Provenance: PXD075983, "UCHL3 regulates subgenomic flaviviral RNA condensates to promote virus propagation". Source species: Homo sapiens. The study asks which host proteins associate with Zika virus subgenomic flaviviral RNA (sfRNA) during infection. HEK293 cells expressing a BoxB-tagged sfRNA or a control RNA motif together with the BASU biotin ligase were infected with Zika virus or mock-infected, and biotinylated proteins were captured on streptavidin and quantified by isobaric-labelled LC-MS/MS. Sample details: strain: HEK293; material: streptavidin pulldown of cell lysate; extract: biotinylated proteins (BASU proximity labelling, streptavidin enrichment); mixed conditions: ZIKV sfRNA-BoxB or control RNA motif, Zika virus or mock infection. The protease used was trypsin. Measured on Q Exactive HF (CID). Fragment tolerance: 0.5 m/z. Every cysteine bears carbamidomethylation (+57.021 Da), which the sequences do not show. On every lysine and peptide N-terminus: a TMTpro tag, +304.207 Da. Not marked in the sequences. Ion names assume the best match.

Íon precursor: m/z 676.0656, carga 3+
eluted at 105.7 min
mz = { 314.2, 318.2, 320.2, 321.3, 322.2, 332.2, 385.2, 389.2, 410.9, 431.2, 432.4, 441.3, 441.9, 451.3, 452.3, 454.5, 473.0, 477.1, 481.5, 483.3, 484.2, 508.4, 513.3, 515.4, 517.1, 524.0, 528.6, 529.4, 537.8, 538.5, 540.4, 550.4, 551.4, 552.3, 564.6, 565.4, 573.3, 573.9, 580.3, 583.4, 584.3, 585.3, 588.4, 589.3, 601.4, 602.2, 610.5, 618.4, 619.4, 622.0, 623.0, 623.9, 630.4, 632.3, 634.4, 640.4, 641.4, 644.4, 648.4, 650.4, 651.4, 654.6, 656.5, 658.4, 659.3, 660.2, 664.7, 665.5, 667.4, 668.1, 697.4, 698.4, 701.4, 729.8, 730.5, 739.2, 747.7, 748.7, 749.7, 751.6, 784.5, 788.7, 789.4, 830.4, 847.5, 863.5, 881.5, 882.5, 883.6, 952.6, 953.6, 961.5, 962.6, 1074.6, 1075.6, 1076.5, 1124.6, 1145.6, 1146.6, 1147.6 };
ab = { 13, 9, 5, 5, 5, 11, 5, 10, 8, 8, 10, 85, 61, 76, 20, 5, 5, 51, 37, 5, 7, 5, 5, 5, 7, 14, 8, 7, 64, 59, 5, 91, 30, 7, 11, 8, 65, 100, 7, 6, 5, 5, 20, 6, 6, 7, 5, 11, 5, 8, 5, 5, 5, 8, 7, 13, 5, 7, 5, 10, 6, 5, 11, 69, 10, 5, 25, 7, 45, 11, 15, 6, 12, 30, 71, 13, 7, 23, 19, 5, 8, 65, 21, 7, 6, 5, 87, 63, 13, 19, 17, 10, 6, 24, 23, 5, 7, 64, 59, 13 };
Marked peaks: 451.3 y1 +K | 550.4 y2 +V | 697.4 y3 +F | 784.5 y4 +S | 881.5 y5 +P | 441.3 y5++ | 952.6 y6 +A | 477.1 y6++ | 618.4 b3 +LAE | 847.5 b5 +TQ | 961.5 b6 +N | 481.5 b6++ | 1074.6 b7 +I | 537.8 b7++ | 1145.6 b8 +A | 573.3 b8++ | 622.0 b9++ +P | 739.2 b11++ +SF | 788.7 b12++ +V | 863.5 y5-H2O | 701.4 b4-H2O | 830.4 b5-NH3 | 656.5 b10-H2O++ | 452.3 y1 isotope | 551.4 y2 isotope | 619.4 b3 isotope | 698.4 y3 isotope | 882.5 y5 isotope | 962.6 b6 isotope
Proposed peptide: LAETQNIAPSFVK - near certain, 99%
Error: -0.3 ppm
Matched intensity: 48%
Neutral mass: 2025.175 Da
Residues the ladder does not order: L1-E3, T4-Q5